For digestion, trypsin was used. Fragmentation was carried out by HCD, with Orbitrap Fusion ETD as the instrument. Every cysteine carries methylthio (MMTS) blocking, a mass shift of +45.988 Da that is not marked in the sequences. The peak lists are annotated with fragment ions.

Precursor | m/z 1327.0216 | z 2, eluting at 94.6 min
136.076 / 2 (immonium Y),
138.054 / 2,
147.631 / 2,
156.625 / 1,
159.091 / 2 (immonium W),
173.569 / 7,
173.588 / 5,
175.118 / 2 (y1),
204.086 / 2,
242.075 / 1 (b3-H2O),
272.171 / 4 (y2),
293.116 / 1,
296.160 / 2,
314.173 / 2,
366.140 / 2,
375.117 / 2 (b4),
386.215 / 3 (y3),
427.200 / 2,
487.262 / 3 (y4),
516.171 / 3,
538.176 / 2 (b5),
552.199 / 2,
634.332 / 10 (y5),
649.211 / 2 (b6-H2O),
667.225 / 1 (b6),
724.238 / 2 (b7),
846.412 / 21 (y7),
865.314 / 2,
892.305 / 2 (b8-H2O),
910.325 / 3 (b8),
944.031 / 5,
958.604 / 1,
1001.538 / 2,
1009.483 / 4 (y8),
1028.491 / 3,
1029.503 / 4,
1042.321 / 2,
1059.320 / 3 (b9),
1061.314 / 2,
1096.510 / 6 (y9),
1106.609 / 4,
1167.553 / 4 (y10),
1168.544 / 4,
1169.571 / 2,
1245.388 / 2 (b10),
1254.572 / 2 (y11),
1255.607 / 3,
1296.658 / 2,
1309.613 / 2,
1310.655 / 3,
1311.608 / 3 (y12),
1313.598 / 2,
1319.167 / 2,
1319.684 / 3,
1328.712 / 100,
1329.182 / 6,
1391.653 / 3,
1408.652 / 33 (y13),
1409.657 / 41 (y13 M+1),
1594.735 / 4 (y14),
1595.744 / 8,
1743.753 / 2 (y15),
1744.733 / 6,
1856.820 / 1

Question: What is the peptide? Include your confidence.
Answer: DGSDYEGWCWPGSASYPDFTNPR (confidence 0.99)

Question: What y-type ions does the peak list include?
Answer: y1, y2, y3, y4, y5, y7, y8, y9, y10, y11, y12, y13, y14 and y15.

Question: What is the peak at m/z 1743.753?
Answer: The ion at m/z 1743.753 is y15, corresponding to the last 15 residues (CWPGSASYPDFTNPR), charge 1+.

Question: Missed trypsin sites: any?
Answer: None.

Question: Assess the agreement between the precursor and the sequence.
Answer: The m/z calculates to 1327.0234, so the error is -1.3 ppm.